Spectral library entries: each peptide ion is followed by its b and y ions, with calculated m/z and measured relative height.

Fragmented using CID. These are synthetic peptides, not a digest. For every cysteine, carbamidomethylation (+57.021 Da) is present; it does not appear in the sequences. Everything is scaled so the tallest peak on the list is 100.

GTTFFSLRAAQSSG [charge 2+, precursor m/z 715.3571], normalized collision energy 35
1052.552 → 100 (b10)
1180.611 → 82 (b11)
634.325 → 73 (b12^2+)
677.841 → 65 (b13^2+)
590.809 → 44 (b11^2+)
910.478 → 42 (b8)
676.337 → 38 (y7)
378.162 → 33 (y4)
981.515 → 29 (b9)
876.453 → 26 (y9)
520.236 → 21 (y6)
1023.522 → 17 (y10)
526.780 → 15 (b10^2+)
250.103 → 14 (y3)
641.293 → 14 (b6)
789.421 → 12 (y8)
449.199 → 9 (y5)
512.265 → 9 (y10^2+)
554.261 → 9 (b5)
636.323 → 8 (y12^2+)
455.743 → 6 (b8^2+)
585.799 → 5 (y11^2+)
754.377 → 5 (b7)
686.846 → 4 (y13^2+)
1170.590 → 4 (y11)
338.672 → 3 (y7^2+)
407.193 → 3 (b4)
491.261 → 3 (b9^2+)
1267.643 → 3 (b12)
395.214 → 1 (y8^2+)

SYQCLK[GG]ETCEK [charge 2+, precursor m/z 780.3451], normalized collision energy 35
908.414 → 100 (y6)
666.276 → 98 (y5)
1181.529 → 76 (y8)
537.234 → 67 (y4)
655.297 → 45 (y9^2+)
1021.498 → 43 (y7)
894.414 → 36 (b6)
436.186 → 31 (y3)
1023.456 → 27 (b7)
652.276 → 21 (b5)
1124.504 → 20 (b8)
539.192 → 16 (b4)
1413.577 → 13 (b10)
736.829 → 10 (y10^2+)
1309.588 → 10 (y9)
379.161 → 9 (b3)
591.268 → 7 (y8^2+)
1284.535 → 7 (b9)
276.155 → 5 (y2)
454.711 → 5 (y6^2+)
251.103 → 4 (b2)
447.711 → 4 (b6^2+)
511.253 → 4 (y7^2+)
707.292 → 3 (b10^2+)
562.756 → 1 (b8^2+)

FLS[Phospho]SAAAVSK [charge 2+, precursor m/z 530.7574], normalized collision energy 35
800.355 → 100 (y8)
261.160 → 54 (b2)
234.145 → 39 (y2)
475.287 → 29 (y5)
633.357 → 28 (y7)
428.158 → 20 (b3)
546.325 → 18 (y6)
404.250 → 17 (y4)
333.213 → 16 (y3)
457.223 → 13 (y9^2+)
827.370 → 5 (b8)
400.681 → 3 (y8^2+)
728.302 → 3 (b7)
913.439 → 3 (y9)
914.402 → 3 (b9)
515.190 → 2 (b4)
657.264 → 2 (b6)
586.227 → 1 (b5)

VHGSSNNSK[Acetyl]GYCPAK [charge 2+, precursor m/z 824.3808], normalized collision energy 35
1411.627 → 100 (y13)
774.847 → 77 (y14^2+)
1173.528 → 29 (b11)
695.318 → 27 (y6)
1333.559 → 25 (b12)
953.444 → 21 (b9)
315.203 → 18 (y3)
475.233 → 17 (y4)
696.306 → 16 (b7)
1267.574 → 16 (y11)
952.456 → 14 (y8)
706.317 → 12 (y13^2+)
1354.606 → 12 (y12)
237.135 → 11 (b2)
1066.499 → 11 (y9)
865.424 → 8 (y7)
1180.542 → 8 (y10)
582.263 → 6 (b6)
638.297 → 5 (y5)
751.328 → 5 (b14^2+)
783.338 → 5 (b8)
1010.465 → 5 (b10)
1501.649 → 5 (b14)
294.156 → 4 (b3)
381.188 → 3 (b4)
476.731 → 2 (y8^2+)
468.220 → 1 (b5)
667.283 → 1 (b12^2+)

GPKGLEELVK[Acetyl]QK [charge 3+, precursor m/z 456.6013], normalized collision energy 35
412.729 → 100 (b8^2+)
445.277 → 100 (y3)
544.345 → 85 (y4)
711.367 → 35 (b7)
356.187 → 26 (b7^2+)
611.346 → 25 (b11^2+)
329.218 → 24 (y5^2+)
824.451 → 22 (b8)
272.676 → 20 (y4^2+)
582.325 → 19 (b6)
657.429 → 16 (y5)
547.316 → 15 (b10^2+)
283.176 → 13 (b3)
462.263 → 11 (b9^2+)
275.171 → 10 (y2)
291.666 → 7 (b6^2+)
393.740 → 6 (y6^2+)
786.472 → 5 (y6)
147.113 → 3 (y1)
607.361 → 3 (y10^2+)
543.314 → 2 (y9^2+)
170.603 → 1 (b4^2+)
223.142 → 1 (y3^2+)
655.888 → 1 (y11^2+)

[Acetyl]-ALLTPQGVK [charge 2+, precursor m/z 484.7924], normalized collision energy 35
629.362 → 100 (y6)
528.314 → 45 (y5)
340.223 → 35 (b3)
441.271 → 35 (b4)
227.139 → 27 (b2)
742.446 → 27 (y7)
428.269 → 22 (y8^2+)
822.472 → 14 (b8)
371.727 → 9 (y7^2+)
147.113 → 3 (y1)
303.203 → 3 (y3)
666.382 → 1 (b6)
723.404 → 1 (b7)

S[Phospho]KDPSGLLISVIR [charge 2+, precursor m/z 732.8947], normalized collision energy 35
1054.662 → 100 (y10)
1169.689 → 33 (y11)
474.303 → 23 (y4)
700.472 → 21 (y6)
587.388 → 14 (y5)
649.396 → 14 (y12^2+)
411.128 → 11 (b3)
527.835 → 10 (y10^2+)
585.348 → 10 (y11^2+)
296.101 → 7 (b2)
813.556 → 6 (y7)
870.577 → 5 (y8)
991.486 → 5 (b9)
1290.671 → 4 (b12)
288.203 → 3 (y2)
387.271 → 3 (y3)
878.402 → 3 (b8)
589.297 → 2 (b11^2+)
595.212 → 2 (b5)
765.318 → 2 (b7)
957.609 → 2 (y9)
1078.518 → 2 (b10)
1177.586 → 2 (b11)
479.308 → 1 (y9^2+)
645.839 → 1 (b12^2+)
652.234 → 1 (b6)

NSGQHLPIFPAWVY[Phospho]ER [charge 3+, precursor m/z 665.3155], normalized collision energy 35
500.718 → 100 (y7^2+)
994.510 → 34 (b9)
574.252 → 29 (y8^2+)
646.260 → 25 (y4)
547.191 → 23 (y3)
724.378 → 20 (b13^2+)
832.339 → 19 (y5)
847.442 → 14 (b8)
1000.429 → 14 (y7)
416.673 → 12 (y5^2+)
581.804 → 12 (b11^2+)
497.759 → 10 (b9^2+)
637.305 → 9 (b6)
674.844 → 8 (b12^2+)
804.392 → 8 (y12^2+)
546.285 → 6 (b10^2+)
896.932 → 5 (y14^2+)
903.376 → 5 (y6)
1162.600 → 4 (b11)
323.633 → 2 (y4^2+)
424.225 → 2 (b8^2+)
734.358 → 2 (b7)
910.414 → 2 (b15^2+)
679.321 → 1 (y10^2+)
868.421 → 1 (y13^2+)
1147.497 → 1 (y8)

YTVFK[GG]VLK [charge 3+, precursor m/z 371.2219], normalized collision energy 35
424.274 → 100 (y6^2+)
265.118 → 29 (b2)
359.265 → 26 (y3)
474.797 → 23 (y7^2+)
260.197 → 22 (y2)
147.113 → 18 (y1)
301.205 → 16 (y4^2+)
601.403 → 10 (y4)
483.276 → 8 (b7^2+)
748.472 → 8 (y5)
426.734 → 5 (b6^2+)
511.255 → 4 (b4)
852.461 → 3 (b6)
374.739 → 2 (y5^2+)
753.393 → 2 (b5)

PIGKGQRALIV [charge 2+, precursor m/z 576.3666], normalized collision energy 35
517.827 → 100 (b10^2+)
461.285 → 37 (b9^2+)
756.473 → 28 (y7)
941.589 → 27 (y9)
471.298 → 19 (y9^2+)
527.840 → 7 (y10^2+)
921.563 → 7 (b9)
211.144 → 6 (b2)
396.261 → 5 (b4)
231.170 → 3 (y2)
699.451 → 3 (y6)
884.568 → 3 (y8)
268.166 → 2 (b3)
404.743 → 2 (b8^2+)
442.787 → 2 (y8^2+)
453.282 → 2 (b5)
737.442 → 2 (b7)
808.479 → 2 (b8)
571.393 → 1 (y5)

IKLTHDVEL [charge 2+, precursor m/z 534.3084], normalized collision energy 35
468.761 → 100 (b8^2+)
807.472 → 23 (b7)
477.766 → 22 (y8^2+)
826.430 → 22 (y7)
936.515 → 9 (b8)
612.299 → 8 (y5)
708.404 → 8 (b6)
456.318 → 6 (b4)
593.377 → 6 (b5)
713.346 → 6 (y6)
242.186 → 4 (b2)
404.240 → 4 (b7^2+)
261.145 → 3 (y2)
355.270 → 3 (b3)
228.663 → 2 (b4^2+)
360.213 → 2 (y3)
475.240 → 2 (y4)
954.525 → 2 (y8)
354.706 → 1 (b6^2+)

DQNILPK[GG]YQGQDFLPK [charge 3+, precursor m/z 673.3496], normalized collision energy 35
774.414 → 100 (y12^2+)
717.872 → 91 (y11^2+)
887.942 → 49 (b14^2+)
471.220 → 30 (b4)
584.304 → 25 (b5)
831.400 → 24 (b13^2+)
244.093 → 21 (b2)
830.956 → 18 (y13^2+)
358.136 → 17 (b3)
804.425 → 17 (y7)
548.277 → 7 (y9^2+)
932.484 → 5 (y8)
504.318 → 4 (y4)
607.812 → 4 (b9^2+)
619.345 → 4 (y5)
747.404 → 4 (y6)
357.250 → 3 (y3)
466.745 → 3 (y8^2+)
636.323 → 3 (b10^2+)
1095.547 → 3 (y9)
543.783 → 2 (b8^2+)
700.352 → 2 (b11^2+)
923.495 → 2 (b7)
374.205 → 1 (y6^2+)
757.865 → 1 (b12^2+)
1086.558 → 1 (b8)
1434.738 → 1 (y11)